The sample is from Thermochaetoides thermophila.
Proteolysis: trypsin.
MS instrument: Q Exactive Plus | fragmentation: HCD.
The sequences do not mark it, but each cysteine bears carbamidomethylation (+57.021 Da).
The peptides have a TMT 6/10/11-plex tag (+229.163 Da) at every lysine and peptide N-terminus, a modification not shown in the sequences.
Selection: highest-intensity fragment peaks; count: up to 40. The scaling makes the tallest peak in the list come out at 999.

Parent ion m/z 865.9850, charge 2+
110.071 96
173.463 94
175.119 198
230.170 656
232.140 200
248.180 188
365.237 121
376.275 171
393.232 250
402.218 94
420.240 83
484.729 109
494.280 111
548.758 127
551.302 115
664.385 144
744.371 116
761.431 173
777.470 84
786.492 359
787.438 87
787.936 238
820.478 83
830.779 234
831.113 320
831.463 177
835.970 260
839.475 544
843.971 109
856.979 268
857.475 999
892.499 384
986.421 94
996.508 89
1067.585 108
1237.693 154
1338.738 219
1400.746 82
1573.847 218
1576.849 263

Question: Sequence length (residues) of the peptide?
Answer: 10 amino acid residues.

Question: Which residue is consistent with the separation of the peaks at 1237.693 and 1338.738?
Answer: gap=101.045; residue=threonine (T); residue mass=101.048

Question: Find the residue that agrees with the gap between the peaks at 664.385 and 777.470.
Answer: Here the gap is 113.085, a match for leucine or isoleucine (L/I) with its residue mass of 113.084.

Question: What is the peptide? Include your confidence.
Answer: YTGIIDCFKR
Assignment confidence: 0.99
Also possible: nothing close

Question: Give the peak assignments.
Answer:
- y1, 175.119
- whole tag, 230.170
- a1, 365.237
- b1, 393.232
- b2, 494.280
- b3, 551.302
- b4, 664.385
- b5, 777.470
- y4, 839.475
- parent-18^2, 856.979
- parent-17^2, 857.475
- b6, 892.499
- y6, 1067.585
- y8, 1237.693
- y9, 1338.738